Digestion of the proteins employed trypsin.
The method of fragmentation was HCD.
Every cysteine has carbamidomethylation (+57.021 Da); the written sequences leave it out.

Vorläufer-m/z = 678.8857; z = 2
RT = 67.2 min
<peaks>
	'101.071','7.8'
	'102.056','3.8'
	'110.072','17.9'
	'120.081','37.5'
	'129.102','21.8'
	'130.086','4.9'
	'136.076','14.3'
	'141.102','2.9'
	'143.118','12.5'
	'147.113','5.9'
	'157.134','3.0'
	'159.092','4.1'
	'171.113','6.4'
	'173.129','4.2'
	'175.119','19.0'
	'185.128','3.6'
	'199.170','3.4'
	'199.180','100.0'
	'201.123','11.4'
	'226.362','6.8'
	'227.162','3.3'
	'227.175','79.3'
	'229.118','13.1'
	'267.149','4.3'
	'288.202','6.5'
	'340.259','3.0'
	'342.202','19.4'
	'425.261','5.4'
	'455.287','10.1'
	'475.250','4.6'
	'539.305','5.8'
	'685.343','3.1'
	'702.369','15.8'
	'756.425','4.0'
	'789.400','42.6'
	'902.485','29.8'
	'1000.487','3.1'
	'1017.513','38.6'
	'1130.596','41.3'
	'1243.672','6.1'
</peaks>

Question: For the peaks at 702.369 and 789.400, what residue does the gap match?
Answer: The spacing comes out at 87.031. That corresponds to serine (S), residue mass 87.032.

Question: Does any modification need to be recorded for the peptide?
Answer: No modification to report.

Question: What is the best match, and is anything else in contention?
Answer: ILLDLSYNHLR (secure)

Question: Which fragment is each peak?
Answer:
mz,ion
199.180,a2
227.175,b2
789.400,y6
1130.596,y9
1017.513,y8
902.485,y7
342.202,LLD internal
175.119,y1
110.072,immonium H
702.369,y5
136.076,immonium Y
229.118,LD internal
201.123,LS internal
455.287,b4
288.202,y2
1243.672,y10
539.305,y4
425.261,y3
173.129,LS-CO internal
685.343,y5-NH3
1000.487,y8-NH3
340.259,b3

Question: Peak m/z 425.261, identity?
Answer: At m/z 425.261: y3, corresponding to the last 3 residues (HLR), charge 1+.